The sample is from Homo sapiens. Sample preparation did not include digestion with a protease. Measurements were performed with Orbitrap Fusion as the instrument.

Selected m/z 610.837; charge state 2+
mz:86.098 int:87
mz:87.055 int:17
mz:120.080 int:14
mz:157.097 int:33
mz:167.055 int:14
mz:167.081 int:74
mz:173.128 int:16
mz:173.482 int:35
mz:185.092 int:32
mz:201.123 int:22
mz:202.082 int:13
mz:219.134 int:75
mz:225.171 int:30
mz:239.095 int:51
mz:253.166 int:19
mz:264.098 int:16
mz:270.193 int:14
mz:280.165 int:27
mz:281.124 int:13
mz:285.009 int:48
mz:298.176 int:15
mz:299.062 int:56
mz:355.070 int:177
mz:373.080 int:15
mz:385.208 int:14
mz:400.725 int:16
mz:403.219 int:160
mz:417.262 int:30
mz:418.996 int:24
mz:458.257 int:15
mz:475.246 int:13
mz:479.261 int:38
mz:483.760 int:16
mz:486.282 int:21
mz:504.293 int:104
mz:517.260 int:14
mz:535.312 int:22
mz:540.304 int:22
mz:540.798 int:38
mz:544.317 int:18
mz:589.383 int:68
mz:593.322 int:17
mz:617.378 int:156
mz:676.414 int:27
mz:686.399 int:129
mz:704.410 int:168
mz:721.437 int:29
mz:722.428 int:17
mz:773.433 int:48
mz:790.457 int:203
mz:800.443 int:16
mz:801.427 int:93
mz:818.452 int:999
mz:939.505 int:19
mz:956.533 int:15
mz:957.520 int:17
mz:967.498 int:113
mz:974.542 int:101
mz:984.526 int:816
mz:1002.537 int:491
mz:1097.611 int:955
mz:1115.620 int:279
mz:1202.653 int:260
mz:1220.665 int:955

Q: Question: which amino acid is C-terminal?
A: Serine [S].

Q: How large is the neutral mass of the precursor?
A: Using (m/z − 1.00728) × 2, the mass is 1219.659 Da.

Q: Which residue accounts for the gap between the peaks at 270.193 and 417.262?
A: Peak-to-peak difference 147.069; matches phenylalanine (F), residue mass 147.068.

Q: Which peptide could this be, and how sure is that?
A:
1) RLFSLSNPSLS (0.99)

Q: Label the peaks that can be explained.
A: 818.452 = b7; 1097.611 = b10-H2O; 1220.665 = prec; 984.526 = b9-H2O; 1002.537 = b9; 1115.620 = b10; 790.457 = a7; 704.410 = b6; 403.219 = y4; 617.378 = b5; 686.399 = b6-H2O; 504.293 = b4; 974.542 = a9; 801.427 = b7-NH3; 86.098 = imm(L/I); 219.134 = y2; 167.081 = internal-PS-H2O; 589.383 = a5; 157.097 = internal-PS-CO; 185.092 = internal-PS; 417.262 = b3; 676.414 = a6; 280.165 = internal-PSL-H2O; 201.123 = y2-H2O; 486.282 = b4-H2O; 253.166 = b2-NH3; 87.055 = imm(N); 400.725 = b7-H2O²⁺; 800.443 = b7-H2O; 458.257 = b8²⁺; 298.176 = internal-PSL; 385.208 = y4-H2O; 517.260 = y5; 120.080 = imm(F); 270.193 = b2; 202.082 = internal-SN

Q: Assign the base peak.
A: For m/z 818.452, the assignment is b7: the first 7 residues (RLFSLSN), charge 1+.

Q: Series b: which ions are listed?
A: b2, b3, b4, b5, b6, b7, b8, b9 and b10.

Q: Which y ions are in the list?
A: y2, y4 and y5.